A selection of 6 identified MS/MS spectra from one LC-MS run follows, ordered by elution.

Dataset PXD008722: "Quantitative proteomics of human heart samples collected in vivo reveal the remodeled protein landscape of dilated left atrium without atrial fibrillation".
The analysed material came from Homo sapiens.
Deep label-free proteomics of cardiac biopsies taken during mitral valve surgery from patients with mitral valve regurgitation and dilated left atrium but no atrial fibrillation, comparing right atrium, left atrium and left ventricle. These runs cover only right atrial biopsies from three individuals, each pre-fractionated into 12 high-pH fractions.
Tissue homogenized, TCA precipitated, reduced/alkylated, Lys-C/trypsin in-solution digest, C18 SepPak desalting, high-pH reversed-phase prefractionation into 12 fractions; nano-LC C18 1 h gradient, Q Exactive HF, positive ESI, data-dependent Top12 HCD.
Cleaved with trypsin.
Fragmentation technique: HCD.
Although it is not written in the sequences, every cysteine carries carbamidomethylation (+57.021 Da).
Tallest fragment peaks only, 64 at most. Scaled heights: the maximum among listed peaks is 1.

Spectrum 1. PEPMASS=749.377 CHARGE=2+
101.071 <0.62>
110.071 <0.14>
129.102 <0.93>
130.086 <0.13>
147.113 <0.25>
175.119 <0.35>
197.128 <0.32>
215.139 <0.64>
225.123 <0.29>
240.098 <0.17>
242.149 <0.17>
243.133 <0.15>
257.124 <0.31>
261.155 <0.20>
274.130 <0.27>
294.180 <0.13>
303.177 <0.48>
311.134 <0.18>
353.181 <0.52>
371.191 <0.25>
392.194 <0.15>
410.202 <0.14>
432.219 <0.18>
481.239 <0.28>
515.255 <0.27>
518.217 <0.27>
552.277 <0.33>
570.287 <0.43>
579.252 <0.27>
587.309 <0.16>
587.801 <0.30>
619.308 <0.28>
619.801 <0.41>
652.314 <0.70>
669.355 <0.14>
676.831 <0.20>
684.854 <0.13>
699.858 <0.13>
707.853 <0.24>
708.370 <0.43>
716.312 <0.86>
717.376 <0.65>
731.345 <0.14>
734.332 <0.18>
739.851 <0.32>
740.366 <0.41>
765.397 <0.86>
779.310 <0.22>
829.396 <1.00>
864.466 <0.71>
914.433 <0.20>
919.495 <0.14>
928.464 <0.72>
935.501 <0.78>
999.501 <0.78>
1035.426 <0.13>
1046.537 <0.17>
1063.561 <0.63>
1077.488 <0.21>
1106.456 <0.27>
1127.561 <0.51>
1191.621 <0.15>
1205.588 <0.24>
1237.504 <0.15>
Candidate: ELQQAVLHM(ox)EQR
How sure: very high
Matched intensity: 69%
Neutral mass: 1496.739 Da
Peak annotations:
101.071 <0.62> (imm Q)
110.071 <0.14> (imm H)
129.102 <0.93> (?)
130.086 <0.13> (?)
147.113 <0.25> (?)
175.119 <0.35> (y1)
197.128 <0.32> (?)
215.139 <0.64> (a2)
225.123 <0.29> (b2-H2O)
240.098 <0.17> (?)
242.149 <0.17> (internal LQ)
243.133 <0.15> (b2)
257.124 <0.31> (internal QQ)
261.155 <0.20> (?)
274.130 <0.27> (?)
294.180 <0.13> (?)
303.177 <0.48> (y2)
311.134 <0.18> (?)
353.181 <0.52> (b3-H2O)
371.191 <0.25> (b3)
392.194 <0.15> (?)
410.202 <0.14> (?)
432.219 <0.18> (y3)
481.239 <0.28> (b4-H2O)
515.255 <0.27> (y4-CH4SO)
518.217 <0.27> (?)
552.277 <0.33> (b5-H2O)
570.287 <0.43> (b5)
579.252 <0.27> (y4)
587.309 <0.16> (?)
587.801 <0.30> (?)
619.308 <0.28> (y10-H2O 2+)
619.801 <0.41> (y10-NH3 2+)
652.314 <0.70> (y5-CH4SO)
669.355 <0.14> (b6)
676.831 <0.20> (?)
684.854 <0.13> (y11 2+)
699.858 <0.13> (?)
707.853 <0.24> (?)
708.370 <0.43> (?)
716.312 <0.86> (y5)
717.376 <0.65> (precursor-CH4SO 2+)
731.345 <0.14> (?)
734.332 <0.18> (?)
739.851 <0.32> (?)
740.366 <0.41> (precursor-H2O 2+)
765.397 <0.86> (y6-CH4SO)
779.310 <0.22> (?)
829.396 <1.00> (y6)
864.466 <0.71> (y7-CH4SO)
914.433 <0.20> (?)
919.495 <0.14> (b8)
928.464 <0.72> (y7)
935.501 <0.78> (y8-CH4SO)
999.501 <0.78> (y8)
1035.426 <0.13> (?)
1046.537 <0.17> (?)
1063.561 <0.63> (y9-CH4SO)
1077.488 <0.21> (?)
1106.456 <0.27> (?)
1127.561 <0.51> (y9)
1191.621 <0.15> (y10-CH4SO)
1205.588 <0.24> (?)
1237.504 <0.15> (?)

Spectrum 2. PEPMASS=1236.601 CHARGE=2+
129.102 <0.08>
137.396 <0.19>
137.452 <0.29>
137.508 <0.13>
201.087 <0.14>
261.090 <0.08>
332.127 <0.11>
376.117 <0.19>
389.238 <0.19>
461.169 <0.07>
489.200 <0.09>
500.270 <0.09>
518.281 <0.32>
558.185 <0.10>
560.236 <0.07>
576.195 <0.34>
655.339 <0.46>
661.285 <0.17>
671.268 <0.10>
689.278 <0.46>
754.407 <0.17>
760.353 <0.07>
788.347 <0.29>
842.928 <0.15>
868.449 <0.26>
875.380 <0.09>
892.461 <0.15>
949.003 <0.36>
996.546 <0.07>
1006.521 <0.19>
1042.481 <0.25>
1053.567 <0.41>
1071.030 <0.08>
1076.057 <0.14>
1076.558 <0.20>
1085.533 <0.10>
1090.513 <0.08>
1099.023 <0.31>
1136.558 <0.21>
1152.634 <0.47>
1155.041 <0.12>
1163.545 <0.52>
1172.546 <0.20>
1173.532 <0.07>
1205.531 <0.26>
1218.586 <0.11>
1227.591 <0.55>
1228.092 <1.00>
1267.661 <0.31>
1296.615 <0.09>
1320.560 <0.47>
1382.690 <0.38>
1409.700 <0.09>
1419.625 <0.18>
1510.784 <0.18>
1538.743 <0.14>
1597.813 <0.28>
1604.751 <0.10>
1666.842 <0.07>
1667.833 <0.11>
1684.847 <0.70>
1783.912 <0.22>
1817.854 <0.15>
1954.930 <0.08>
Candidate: AEMEDLVSSKDDVGKNVHELEK
How sure: very high
Matched intensity: 87%
Neutral mass: 2471.187 Da
Peak annotations:
129.102 <0.08> (y1-H2O)
137.396 <0.19> (?)
137.452 <0.29> (?)
137.508 <0.13> (?)
201.087 <0.14> (b2)
261.090 <0.08> (internal EM)
332.127 <0.11> (b3)
376.117 <0.19> (internal MED)
389.238 <0.19> (y3)
461.169 <0.07> (b4)
489.200 <0.09> (internal MEDL)
500.270 <0.09> (y4-H2O)
518.281 <0.32> (y4)
558.185 <0.10> (b5-H2O)
560.236 <0.07> (?)
576.195 <0.34> (b5)
655.339 <0.46> (y5)
661.285 <0.17> (a6)
671.268 <0.10> (b6-H2O)
689.278 <0.46> (b6)
754.407 <0.17> (y6)
760.353 <0.07> (a7)
788.347 <0.29> (b7)
842.928 <0.15> (y15 2+)
868.449 <0.26> (y7)
875.380 <0.09> (b8)
892.461 <0.15> (y16 2+)
949.003 <0.36> (y17 2+)
996.546 <0.07> (y8)
1006.521 <0.19> (y18 2+)
1042.481 <0.25> (b19 2+)
1053.567 <0.41> (y9)
1071.030 <0.08> (y19 2+)
1076.057 <0.14> (?)
1076.558 <0.20> (?)
1085.533 <0.10> (?)
1090.513 <0.08> (b10)
1099.023 <0.31> (b20 2+)
1136.558 <0.21> (y20 2+)
1152.634 <0.47> (y10)
1155.041 <0.12> (b21-NH3 2+)
1163.545 <0.52> (b21 2+)
1172.546 <0.20> (?)
1173.532 <0.07> (?)
1205.531 <0.26> (b11)
1218.586 <0.11> (?)
1227.591 <0.55> (precursor-H2O 2+)
1228.092 <1.00> (precursor-NH3 2+)
1267.661 <0.31> (y11)
1296.615 <0.09> (?)
1320.560 <0.47> (b12)
1382.690 <0.38> (y12)
1409.700 <0.09> (?)
1419.625 <0.18> (b13)
1510.784 <0.18> (y13)
1538.743 <0.14> (?)
1597.813 <0.28> (y14)
1604.751 <0.10> (b15)
1666.842 <0.07> (y15-H2O)
1667.833 <0.11> (y15-NH3)
1684.847 <0.70> (y15)
1783.912 <0.22> (y16)
1817.854 <0.15> (b17)
1954.930 <0.08> (b18)

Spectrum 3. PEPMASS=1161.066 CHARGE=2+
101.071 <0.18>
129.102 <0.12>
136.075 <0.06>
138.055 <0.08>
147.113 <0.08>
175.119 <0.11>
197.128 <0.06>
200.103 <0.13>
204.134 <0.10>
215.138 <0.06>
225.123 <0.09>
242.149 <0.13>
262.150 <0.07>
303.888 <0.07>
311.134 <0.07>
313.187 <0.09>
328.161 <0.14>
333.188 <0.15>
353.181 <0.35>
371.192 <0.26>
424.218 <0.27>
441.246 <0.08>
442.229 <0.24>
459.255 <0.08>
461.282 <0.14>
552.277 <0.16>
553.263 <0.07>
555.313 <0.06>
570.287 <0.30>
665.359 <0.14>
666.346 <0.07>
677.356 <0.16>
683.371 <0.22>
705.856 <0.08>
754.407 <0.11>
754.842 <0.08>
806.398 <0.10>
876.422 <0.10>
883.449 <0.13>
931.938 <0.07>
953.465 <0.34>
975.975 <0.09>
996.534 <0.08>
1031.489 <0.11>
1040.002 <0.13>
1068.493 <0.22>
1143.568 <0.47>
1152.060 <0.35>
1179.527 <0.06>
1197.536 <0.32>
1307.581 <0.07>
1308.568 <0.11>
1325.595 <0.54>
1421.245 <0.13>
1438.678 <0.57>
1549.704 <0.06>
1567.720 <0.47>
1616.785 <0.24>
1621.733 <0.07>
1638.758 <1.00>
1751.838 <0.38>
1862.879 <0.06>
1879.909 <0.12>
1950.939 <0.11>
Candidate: ELQAQIAELQEDFESEKASR
How sure: very high
Matched intensity: 84%
Neutral mass: 2320.117 Da
Peak annotations:
101.071 <0.18> (imm Q)
129.102 <0.12> (?)
136.075 <0.06> (?)
138.055 <0.08> (?)
147.113 <0.08> (?)
175.119 <0.11> (y1)
197.128 <0.06> (?)
200.103 <0.13> (internal QA)
204.134 <0.10> (?)
215.138 <0.06> (a2)
225.123 <0.09> (b2-H2O)
242.149 <0.13> (internal LQ)
262.150 <0.07> (y2)
303.888 <0.07> (?)
311.134 <0.07> (?)
313.187 <0.09> (internal LQA)
328.161 <0.14> (internal QAQ)
333.188 <0.15> (y3)
353.181 <0.35> (b3-H2O)
371.192 <0.26> (b3)
424.218 <0.27> (b4-H2O)
441.246 <0.08> (internal LQAQ)
442.229 <0.24> (b4)
459.255 <0.08> (?)
461.282 <0.14> (y4)
552.277 <0.16> (b5-H2O)
553.263 <0.07> (b5-NH3)
555.313 <0.06> (?)
570.287 <0.30> (b5)
665.359 <0.14> (b6-H2O)
666.346 <0.07> (b6-NH3)
677.356 <0.16> (y6)
683.371 <0.22> (b6)
705.856 <0.08> (?)
754.407 <0.11> (b7)
754.842 <0.08> (?)
806.398 <0.10> (y7)
876.422 <0.10> (y15 2+)
883.449 <0.13> (b8)
931.938 <0.07> (y16-NH3 2+)
953.465 <0.34> (y8)
975.975 <0.09> (y17 2+)
996.534 <0.08> (b9)
1031.489 <0.11> (y18-NH3 2+)
1040.002 <0.13> (y18 2+)
1068.493 <0.22> (y9)
1143.568 <0.47> (?)
1152.060 <0.35> (precursor-H2O 2+)
1179.527 <0.06> (y10-H2O)
1197.536 <0.32> (y10)
1307.581 <0.07> (y11-H2O)
1308.568 <0.11> (y11-NH3)
1325.595 <0.54> (y11)
1421.245 <0.13> (?)
1438.678 <0.57> (y12)
1549.704 <0.06> (y13-H2O)
1567.720 <0.47> (y13)
1616.785 <0.24> (?)
1621.733 <0.07> (y14-NH3)
1638.758 <1.00> (y14)
1751.838 <0.38> (y15)
1862.879 <0.06> (y16-NH3)
1879.909 <0.12> (y16)
1950.939 <0.11> (y17)

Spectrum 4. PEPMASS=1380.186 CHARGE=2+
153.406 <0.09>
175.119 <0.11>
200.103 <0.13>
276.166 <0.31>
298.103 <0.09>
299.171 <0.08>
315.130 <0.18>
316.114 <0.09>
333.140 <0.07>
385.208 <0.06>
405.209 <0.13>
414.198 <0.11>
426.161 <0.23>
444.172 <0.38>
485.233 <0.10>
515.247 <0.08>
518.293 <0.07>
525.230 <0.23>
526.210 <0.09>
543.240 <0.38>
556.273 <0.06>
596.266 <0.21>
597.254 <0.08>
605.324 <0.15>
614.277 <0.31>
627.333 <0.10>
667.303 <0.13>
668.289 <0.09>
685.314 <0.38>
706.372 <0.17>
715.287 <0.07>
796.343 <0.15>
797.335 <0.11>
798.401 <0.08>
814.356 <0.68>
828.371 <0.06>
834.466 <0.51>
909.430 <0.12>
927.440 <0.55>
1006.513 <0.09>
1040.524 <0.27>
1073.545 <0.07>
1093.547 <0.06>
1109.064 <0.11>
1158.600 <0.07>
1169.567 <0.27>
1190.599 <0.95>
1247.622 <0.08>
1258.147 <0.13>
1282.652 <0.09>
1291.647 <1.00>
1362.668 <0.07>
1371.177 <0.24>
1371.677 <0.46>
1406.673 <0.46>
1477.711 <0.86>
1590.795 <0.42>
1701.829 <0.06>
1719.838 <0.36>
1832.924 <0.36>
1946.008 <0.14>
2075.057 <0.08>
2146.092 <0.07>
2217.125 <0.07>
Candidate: EDAQVAAEILEIADTPSGDKTSLETR
How sure: very high
Matched intensity: 95%
Neutral mass: 2758.357 Da
Peak annotations:
153.406 <0.09> (?)
175.119 <0.11> (y1)
200.103 <0.13> (internal AQ)
276.166 <0.31> (y2)
298.103 <0.09> (b3-H2O)
299.171 <0.08> (internal AQV)
315.130 <0.18> (internal DAQ)
316.114 <0.09> (b3)
333.140 <0.07> (?)
385.208 <0.06> (internal AAEI)
405.209 <0.13> (y3)
414.198 <0.11> (internal DAQV)
426.161 <0.23> (b4-H2O)
444.172 <0.38> (b4)
485.233 <0.10> (internal PSGDK)
515.247 <0.08> (a5)
518.293 <0.07> (y4)
525.230 <0.23> (b5-H2O)
526.210 <0.09> (b5-NH3)
543.240 <0.38> (b5)
556.273 <0.06> (?)
596.266 <0.21> (b6-H2O)
597.254 <0.08> (b6-NH3)
605.324 <0.15> (y5)
614.277 <0.31> (b6)
627.333 <0.10> (?)
667.303 <0.13> (b7-H2O)
668.289 <0.09> (b7-NH3)
685.314 <0.38> (b7)
706.372 <0.17> (y6)
715.287 <0.07> (?)
796.343 <0.15> (b8-H2O)
797.335 <0.11> (b8-NH3)
798.401 <0.08> (?)
814.356 <0.68> (b8)
828.371 <0.06> (?)
834.466 <0.51> (y7)
909.430 <0.12> (b9-H2O)
927.440 <0.55> (b9)
1006.513 <0.09> (y9)
1040.524 <0.27> (b10)
1073.545 <0.07> (y20 2+)
1093.547 <0.06> (y10)
1109.064 <0.11> (y21 2+)
1158.600 <0.07> (y22 2+)
1169.567 <0.27> (b11)
1190.599 <0.95> (y11)
1247.622 <0.08> (?)
1258.147 <0.13> (y24 2+)
1282.652 <0.09> (b12)
1291.647 <1.00> (y12)
1362.668 <0.07> (?)
1371.177 <0.24> (precursor-H2O 2+)
1371.677 <0.46> (precursor-NH3 2+)
1406.673 <0.46> (y13)
1477.711 <0.86> (y14)
1590.795 <0.42> (y15)
1701.829 <0.06> (y16-H2O)
1719.838 <0.36> (y16)
1832.924 <0.36> (y17)
1946.008 <0.14> (y18)
2075.057 <0.08> (y19)
2146.092 <0.07> (y20)
2217.125 <0.07> (y21)

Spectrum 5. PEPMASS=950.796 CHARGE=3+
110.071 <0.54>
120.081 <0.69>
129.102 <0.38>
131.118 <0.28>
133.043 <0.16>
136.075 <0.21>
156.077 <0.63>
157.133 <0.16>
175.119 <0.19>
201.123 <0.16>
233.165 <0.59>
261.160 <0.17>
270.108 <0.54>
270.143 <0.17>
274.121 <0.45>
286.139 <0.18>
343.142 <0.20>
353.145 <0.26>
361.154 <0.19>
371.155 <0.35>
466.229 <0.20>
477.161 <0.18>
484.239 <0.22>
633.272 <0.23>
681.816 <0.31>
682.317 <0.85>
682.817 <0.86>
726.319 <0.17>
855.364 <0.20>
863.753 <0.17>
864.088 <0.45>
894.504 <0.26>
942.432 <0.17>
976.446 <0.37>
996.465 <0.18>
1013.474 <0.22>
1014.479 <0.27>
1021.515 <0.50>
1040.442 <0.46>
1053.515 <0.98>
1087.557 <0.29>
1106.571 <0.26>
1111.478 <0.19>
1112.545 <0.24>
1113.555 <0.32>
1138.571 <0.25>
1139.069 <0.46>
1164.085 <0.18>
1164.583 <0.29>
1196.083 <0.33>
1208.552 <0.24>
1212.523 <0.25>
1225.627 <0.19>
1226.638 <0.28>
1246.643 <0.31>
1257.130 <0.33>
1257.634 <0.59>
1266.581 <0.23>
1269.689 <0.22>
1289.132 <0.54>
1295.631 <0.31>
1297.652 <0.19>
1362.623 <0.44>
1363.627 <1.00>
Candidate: ICSVDGIPARLDILDTAGQEEFGAM(ox)R
How sure: high
Matched intensity: 41%
Neutral mass: 2849.366 Da
Peak annotations:
110.071 <0.54> (?)
120.081 <0.69> (imm F)
129.102 <0.38> (?)
131.118 <0.28> (?)
133.043 <0.16> (imm C(cam))
136.075 <0.21> (?)
156.077 <0.63> (?)
157.133 <0.16> (?)
175.119 <0.19> (y1)
201.123 <0.16> (?)
233.165 <0.59> (?)
261.160 <0.17> (?)
270.108 <0.54> (?)
270.143 <0.17> (?)
274.121 <0.45> (b2)
286.139 <0.18> (internal DGI)
343.142 <0.20> (b3-H2O)
353.145 <0.26> (?)
361.154 <0.19> (b3)
371.155 <0.35> (?)
466.229 <0.20> (?)
477.161 <0.18> (?)
484.239 <0.22> (?)
633.272 <0.23> (?)
681.816 <0.31> (?)
682.317 <0.85> (?)
682.817 <0.86> (?)
726.319 <0.17> (y6)
855.364 <0.20> (y7)
863.753 <0.17> (?)
864.088 <0.45> (?)
894.504 <0.26> (?)
942.432 <0.17> (?)
976.446 <0.37> (y9-CH4SO)
996.465 <0.18> (y18-NH3 2+)
1013.474 <0.22> (?)
1014.479 <0.27> (?)
1021.515 <0.50> (y19-CH4SO 2+)
1040.442 <0.46> (y9)
1053.515 <0.98> (y19 2+)
1087.557 <0.29> (?)
1106.571 <0.26> (y21-CH4SO 2+)
1111.478 <0.19> (y10)
1112.545 <0.24> (?)
1113.555 <0.32> (?)
1138.571 <0.25> (y21 2+)
1139.069 <0.46> (y21 2+ isotope)
1164.085 <0.18> (y22-CH4SO 2+)
1164.583 <0.29> (y22-CH4SO 2+ isotope)
1196.083 <0.33> (y22 2+)
1208.552 <0.24> (?)
1212.523 <0.25> (y11)
1225.627 <0.19> (?)
1226.638 <0.28> (?)
1246.643 <0.31> (?)
1257.130 <0.33> (y24-CH4SO 2+)
1257.634 <0.59> (y24-CH4SO 2+ isotope)
1266.581 <0.23> (?)
1269.689 <0.22> (?)
1289.132 <0.54> (y24 2+)
1295.631 <0.31> (?)
1297.652 <0.19> (b12)
1362.623 <0.44> (?)
1363.627 <1.00> (?)

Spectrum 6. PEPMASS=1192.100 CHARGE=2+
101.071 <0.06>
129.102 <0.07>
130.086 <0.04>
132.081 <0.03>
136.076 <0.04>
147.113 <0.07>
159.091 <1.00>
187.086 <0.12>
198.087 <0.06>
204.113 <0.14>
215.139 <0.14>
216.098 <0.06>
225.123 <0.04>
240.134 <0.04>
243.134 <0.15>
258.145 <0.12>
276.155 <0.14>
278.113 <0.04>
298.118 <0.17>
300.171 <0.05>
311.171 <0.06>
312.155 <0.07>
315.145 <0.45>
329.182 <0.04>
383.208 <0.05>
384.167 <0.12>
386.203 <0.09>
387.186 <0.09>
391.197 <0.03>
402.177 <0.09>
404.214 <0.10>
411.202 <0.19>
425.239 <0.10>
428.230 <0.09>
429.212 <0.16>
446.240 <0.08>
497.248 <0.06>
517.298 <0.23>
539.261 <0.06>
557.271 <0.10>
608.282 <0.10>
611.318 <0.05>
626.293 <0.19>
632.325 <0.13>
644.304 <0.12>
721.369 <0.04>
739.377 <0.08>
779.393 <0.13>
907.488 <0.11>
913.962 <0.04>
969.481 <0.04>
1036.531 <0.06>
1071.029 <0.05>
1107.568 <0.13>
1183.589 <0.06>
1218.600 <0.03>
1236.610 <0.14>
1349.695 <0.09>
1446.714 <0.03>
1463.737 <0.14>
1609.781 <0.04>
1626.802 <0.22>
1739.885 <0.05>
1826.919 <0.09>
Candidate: ELWQSIYNLEAEKFDLQEK
How sure: very high
Matched intensity: 85%
Neutral mass: 2382.185 Da
Peak annotations:
101.071 <0.06> (imm Q)
129.102 <0.07> (y1-H2O)
130.086 <0.04> (y1-NH3)
132.081 <0.03> (?)
136.076 <0.04> (imm Y)
147.113 <0.07> (y1)
159.091 <1.00> (imm W)
187.086 <0.12> (?)
198.087 <0.06> (internal QS-H2O)
204.113 <0.14> (?)
215.139 <0.14> (a2)
216.098 <0.06> (internal QS)
225.123 <0.04> (b2-H2O)
240.134 <0.04> (?)
243.134 <0.15> (b2)
258.145 <0.12> (y2-H2O)
276.155 <0.14> (y2)
278.113 <0.04> (internal YN)
298.118 <0.17> (?)
300.171 <0.05> (internal LW)
311.171 <0.06> (internal QSI-H2O)
312.155 <0.07> (?)
315.145 <0.45> (internal WQ)
329.182 <0.04> (internal QSI)
383.208 <0.05> (?)
384.167 <0.12> (internal WQS-H2O)
386.203 <0.09> (y3-H2O)
387.186 <0.09> (y3-NH3)
391.197 <0.03> (internal IYN)
402.177 <0.09> (internal WQS)
404.214 <0.10> (y3)
411.202 <0.19> (b3-H2O)
425.239 <0.10> (?)
428.230 <0.09> (internal LWQ)
429.212 <0.16> (b3)
446.240 <0.08> (?)
497.248 <0.06> (?)
517.298 <0.23> (y4)
539.261 <0.06> (b4-H2O)
557.271 <0.10> (b4)
608.282 <0.10> (?)
611.318 <0.05> (?)
626.293 <0.19> (b5-H2O)
632.325 <0.13> (y5)
644.304 <0.12> (b5)
721.369 <0.04> (?)
739.377 <0.08> (b6-H2O)
779.393 <0.13> (y6)
907.488 <0.11> (y7)
913.962 <0.04> (y15 2+)
969.481 <0.04> (y16-NH3 2+)
1036.531 <0.06> (y8)
1071.029 <0.05> (y17 2+)
1107.568 <0.13> (y9)
1183.589 <0.06> (precursor-NH3 2+)
1218.600 <0.03> (y10-H2O)
1236.610 <0.14> (y10)
1349.695 <0.09> (y11)
1446.714 <0.03> (y12-NH3)
1463.737 <0.14> (y12)
1609.781 <0.04> (y13-NH3)
1626.802 <0.22> (y13)
1739.885 <0.05> (y14)
1826.919 <0.09> (y15)